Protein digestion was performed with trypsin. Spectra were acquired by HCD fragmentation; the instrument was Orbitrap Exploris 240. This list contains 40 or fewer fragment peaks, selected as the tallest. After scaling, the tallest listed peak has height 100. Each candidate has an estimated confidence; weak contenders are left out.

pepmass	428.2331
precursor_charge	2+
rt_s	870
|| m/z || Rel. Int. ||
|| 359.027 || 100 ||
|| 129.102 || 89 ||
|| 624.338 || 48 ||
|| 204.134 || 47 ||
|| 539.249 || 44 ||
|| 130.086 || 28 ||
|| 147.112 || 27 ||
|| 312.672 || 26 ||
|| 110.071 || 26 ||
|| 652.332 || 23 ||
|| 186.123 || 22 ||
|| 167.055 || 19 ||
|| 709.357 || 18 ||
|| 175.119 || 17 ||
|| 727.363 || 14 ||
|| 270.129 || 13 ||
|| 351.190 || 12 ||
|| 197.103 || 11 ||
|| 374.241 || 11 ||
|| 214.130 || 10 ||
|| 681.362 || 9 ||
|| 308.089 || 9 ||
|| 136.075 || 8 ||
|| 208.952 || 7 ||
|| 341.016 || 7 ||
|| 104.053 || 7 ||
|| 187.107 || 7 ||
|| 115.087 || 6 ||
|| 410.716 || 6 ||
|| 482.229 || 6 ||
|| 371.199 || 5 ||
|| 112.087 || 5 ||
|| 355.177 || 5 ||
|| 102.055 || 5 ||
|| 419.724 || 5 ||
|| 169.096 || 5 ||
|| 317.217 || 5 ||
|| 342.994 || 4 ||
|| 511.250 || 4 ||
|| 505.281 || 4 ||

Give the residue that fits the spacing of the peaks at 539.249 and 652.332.
Gap 113.083: leucine or isoleucine (L/I), residue mass 113.084.

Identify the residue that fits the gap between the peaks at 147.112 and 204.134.
gap=57.022; residue=glycine (G); residue mass=57.021

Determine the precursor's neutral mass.
From (m/z − 1.00728) × 2 we get 854.452 Da.

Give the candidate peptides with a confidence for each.
GRHMGIGK (prob. 0.99)

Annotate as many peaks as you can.
M immonium at 104.053 | H immonium at 110.071 | R-NH3 immonium at 112.087 | y1-H2O at 129.102 | y1-NH3 at 130.086 | y1 at 147.112 | y2-H2O at 186.123 | y2-NH3 at 187.107 | b2-NH3 at 197.103 | y2 at 204.134 | b2 at 214.130 | b5++ at 270.129 | y3 at 317.217 | b3 at 351.190 | b7++ at 355.177 | y4 at 374.241 | precursor-NH3++ at 419.724 | b4 at 482.229 | y5 at 505.281 | b5 at 539.249 | a6 at 624.338 | b6 at 652.332 | a7 at 681.362 | b7 at 709.357